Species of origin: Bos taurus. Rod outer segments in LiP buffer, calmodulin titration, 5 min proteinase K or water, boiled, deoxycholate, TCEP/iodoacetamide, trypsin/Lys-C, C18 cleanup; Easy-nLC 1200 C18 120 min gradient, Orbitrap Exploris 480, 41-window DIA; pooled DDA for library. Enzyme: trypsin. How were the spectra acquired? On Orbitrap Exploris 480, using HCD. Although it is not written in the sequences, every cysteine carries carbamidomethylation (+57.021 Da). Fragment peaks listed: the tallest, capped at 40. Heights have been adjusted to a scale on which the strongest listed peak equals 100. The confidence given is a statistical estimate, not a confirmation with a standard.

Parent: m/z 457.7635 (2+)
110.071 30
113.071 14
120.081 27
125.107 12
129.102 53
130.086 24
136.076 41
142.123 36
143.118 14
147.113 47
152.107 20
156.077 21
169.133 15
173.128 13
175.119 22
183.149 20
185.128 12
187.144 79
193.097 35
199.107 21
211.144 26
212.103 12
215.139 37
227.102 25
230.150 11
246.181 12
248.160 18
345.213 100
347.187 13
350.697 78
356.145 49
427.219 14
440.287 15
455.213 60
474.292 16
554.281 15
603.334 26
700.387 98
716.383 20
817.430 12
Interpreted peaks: 147.113: y1 +K, 246.181: y2 +V, 474.292: y4 +EV, 603.334: y5 +E, 700.387: y6 +P, 350.697: y6²⁺, 215.139: b2 +LT, 129.102: y1-H2O, 130.086: y1-NH3, 187.144: a2, 356.145: internal PEE, 455.213: internal PEEV, 554.281: internal PEEVV
Shortlist:
  LTPEEVVK (very strong, 99%)
Modified residues: none
Calculated mass: 913.5120 Da
Matched intensity: 49%
Cleavages seen: 5 of 7
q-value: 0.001
Protein: Retinal guanylyl cyclase 1 (GUCY2D, P55203)
Residues: 756-763